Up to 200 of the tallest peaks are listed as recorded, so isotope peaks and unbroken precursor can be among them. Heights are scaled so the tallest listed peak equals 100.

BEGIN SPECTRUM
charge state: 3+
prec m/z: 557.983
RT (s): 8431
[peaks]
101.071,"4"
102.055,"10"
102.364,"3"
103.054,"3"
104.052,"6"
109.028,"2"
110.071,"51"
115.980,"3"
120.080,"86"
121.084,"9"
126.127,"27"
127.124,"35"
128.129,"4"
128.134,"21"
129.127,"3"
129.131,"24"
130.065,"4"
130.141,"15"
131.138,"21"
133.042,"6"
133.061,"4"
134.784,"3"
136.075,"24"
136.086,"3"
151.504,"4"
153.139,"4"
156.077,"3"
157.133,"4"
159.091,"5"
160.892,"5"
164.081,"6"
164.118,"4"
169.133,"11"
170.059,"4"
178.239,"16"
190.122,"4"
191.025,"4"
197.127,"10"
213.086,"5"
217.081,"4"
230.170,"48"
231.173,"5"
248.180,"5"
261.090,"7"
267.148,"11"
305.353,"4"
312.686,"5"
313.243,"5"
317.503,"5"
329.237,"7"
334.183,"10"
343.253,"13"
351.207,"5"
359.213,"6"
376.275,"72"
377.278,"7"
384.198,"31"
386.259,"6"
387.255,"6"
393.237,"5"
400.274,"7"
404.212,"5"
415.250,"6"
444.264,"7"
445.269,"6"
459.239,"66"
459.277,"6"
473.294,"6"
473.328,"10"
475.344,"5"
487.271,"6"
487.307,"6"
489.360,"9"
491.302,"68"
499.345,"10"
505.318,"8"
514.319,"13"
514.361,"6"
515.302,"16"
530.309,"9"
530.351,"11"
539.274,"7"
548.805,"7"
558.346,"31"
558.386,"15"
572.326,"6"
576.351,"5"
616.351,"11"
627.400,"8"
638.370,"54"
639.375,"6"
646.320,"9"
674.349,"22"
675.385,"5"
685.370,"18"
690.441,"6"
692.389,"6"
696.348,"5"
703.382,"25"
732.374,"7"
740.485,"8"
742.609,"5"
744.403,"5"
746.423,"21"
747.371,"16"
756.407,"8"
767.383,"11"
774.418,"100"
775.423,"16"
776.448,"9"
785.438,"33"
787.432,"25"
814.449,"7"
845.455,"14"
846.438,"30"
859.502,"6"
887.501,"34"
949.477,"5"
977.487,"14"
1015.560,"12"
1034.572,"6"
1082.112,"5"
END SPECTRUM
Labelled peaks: 376.275 [y1+]; 491.302 [y2+]; 638.370 [y3+]; 785.438 [y4+]; 343.253 [b1+]; 400.274 [b2+]; 515.302 [b3+]; 616.351 [b4+]; 703.382 [b5+]; 774.418 [b6+]; 887.501 [b7+]; 1034.572 [b8+]; 473.294 [y2-H2O+]; 685.370 [b5-H2O+]; 756.407 [b6-H2O+]; 487.307 [a3+]; 675.385 [a5+]; 746.423 [a6+]; 859.502 [a7+]; 217.081 [int DT]; 120.080 [imm F]; 230.170 [cleaved tag]; 126.127 [reporter]; 127.124 [reporter]; 128.129 [reporter]; 128.134 [reporter]; 129.127 [reporter]; 129.131 [reporter]; 130.141 [reporter]; 131.138 [reporter]; 121.084 [imm F 13C]; 231.173 [cleaved tag 13C]; 377.278 [y1+ 13C]; 639.375 [y3+ 13C]; 775.423 [b6+ 13C]
Plausible peptides:
- (+229.16)-LGDTSAIFFDK(+229.16) - 99%
Mods: a TMT 6/10/11-plex tag on the N-terminus and a TMT 6/10/11-plex tag on K11
Chemical formula: C72[13C]8H124N14[15N]2O22
Calculated monoisotopic mass: 1670.9285 Da
Bond coverage: 10 of 10
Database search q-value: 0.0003
From protein: Ig-like domain-containing protein (HLA-DMA, A0ABI8AIG2)
Location: 92-102
Taxon: Felis catus
Precursor neutral mass: 1670.927 Da
Order not shown by the fragments: none

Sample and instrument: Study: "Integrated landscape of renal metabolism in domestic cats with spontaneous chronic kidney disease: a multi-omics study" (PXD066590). Species of origin: Felis catus. Recorded for this sample: material: kidney cortex. The peptides come from proteins digested with trypsin. Spectra from Orbitrap Fusion Lumos.